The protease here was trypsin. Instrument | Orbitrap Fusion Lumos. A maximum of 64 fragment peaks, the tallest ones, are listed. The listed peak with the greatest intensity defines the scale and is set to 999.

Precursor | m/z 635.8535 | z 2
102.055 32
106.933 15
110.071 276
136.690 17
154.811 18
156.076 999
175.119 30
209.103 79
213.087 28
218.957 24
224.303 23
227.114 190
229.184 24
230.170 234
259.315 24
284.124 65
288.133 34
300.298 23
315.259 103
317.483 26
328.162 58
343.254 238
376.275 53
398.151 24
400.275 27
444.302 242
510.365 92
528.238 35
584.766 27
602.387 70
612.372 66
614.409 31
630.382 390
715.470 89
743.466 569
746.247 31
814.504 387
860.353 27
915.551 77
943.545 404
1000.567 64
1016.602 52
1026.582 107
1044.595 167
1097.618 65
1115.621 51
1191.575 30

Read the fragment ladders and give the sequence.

Neutral mass 1269.692 Da (precursor m/z 635.8535, 2+).

Reading from the C-terminal end, the y series starts at water plus a proton (19.018):
y1 156.076: +137.058 = H
y2 227.114: +71.038 = A
y3 328.162: +101.048 = T
y5 528.238: +200.076 = a gap that may be A + E, or C + P (this step gives no order)
Delta mass, final y ion to intact peptide (MH+): 742.46 = an unassigned stretch

With a proton (1.007) as the starting point, the b ladder from the N-terminus reads:
b1 343.254: +342.247 = L/I with the terminal +229.16
b2 444.302: +101.048 = T
b3 630.382: +186.080 = W
b4 743.466: +113.084 = L/I
b5 814.504: +71.038 = A
b6 943.545: +129.041 = E
b7 1044.595: +101.050 = T
b8 1115.621: +71.026 = A
Last b ion to MH+ minus water: 137.07 = H

Assigned peptide (tmt)-ITWLAETAH, theoretical mass 1269.692 Da. Telling L from I takes more than these masses.

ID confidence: firm
Assigned peaks:
156.08 y1
227.11 y2
328.16 y3
528.24 y5
343.25 b1
444.30 b2
630.38 b3
743.47 b4
814.50 b5
943.55 b6
1044.60 b7
1115.62 b8
209.10 y2-H2O
612.37 b3-H2O
1026.58 b7-H2O
1097.62 b8-H2O
315.26 a1
602.39 a3
715.47 a4
915.55 a6
1016.60 a7
288.13 TW internal
102.06 imm E
110.07 imm H
230.17 whole tag